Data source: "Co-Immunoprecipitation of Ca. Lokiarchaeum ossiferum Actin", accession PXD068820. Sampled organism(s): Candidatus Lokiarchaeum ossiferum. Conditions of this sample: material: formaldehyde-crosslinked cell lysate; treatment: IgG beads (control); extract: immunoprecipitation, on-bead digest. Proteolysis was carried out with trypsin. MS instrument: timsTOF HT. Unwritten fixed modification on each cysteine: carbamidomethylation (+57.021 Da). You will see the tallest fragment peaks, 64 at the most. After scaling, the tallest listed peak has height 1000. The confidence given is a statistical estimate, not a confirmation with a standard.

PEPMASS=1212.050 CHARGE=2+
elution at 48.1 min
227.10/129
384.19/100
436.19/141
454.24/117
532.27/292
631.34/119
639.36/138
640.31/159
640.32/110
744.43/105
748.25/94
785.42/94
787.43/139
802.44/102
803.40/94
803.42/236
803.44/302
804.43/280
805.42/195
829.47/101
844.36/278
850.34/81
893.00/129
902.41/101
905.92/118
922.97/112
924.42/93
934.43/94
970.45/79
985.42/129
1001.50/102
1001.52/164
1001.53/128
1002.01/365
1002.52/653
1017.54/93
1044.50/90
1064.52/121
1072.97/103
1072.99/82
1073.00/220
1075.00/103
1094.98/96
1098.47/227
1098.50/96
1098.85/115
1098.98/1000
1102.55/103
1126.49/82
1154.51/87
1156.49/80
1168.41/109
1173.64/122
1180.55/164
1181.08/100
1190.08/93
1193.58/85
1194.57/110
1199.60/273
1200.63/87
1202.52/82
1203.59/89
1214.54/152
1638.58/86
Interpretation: LNPEWGM[+15.9949]DGDEFSNALVQEQK (highly likely)
Mods: oxidation on M7
Molecular formula: C104H155N27O38S
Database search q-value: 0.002
Order not shown by the fragments: L1-N2, P3-E4, G6-M7, D8-A15, Q18-K21
Peak assignments: y4 = 532.27 | b7 = 844.36 | y19++ = 1098.47 | b5 = 640.31 | y17++ = 985.42 | y5 = 631.34 | b4 = 454.24 | y6 = 744.43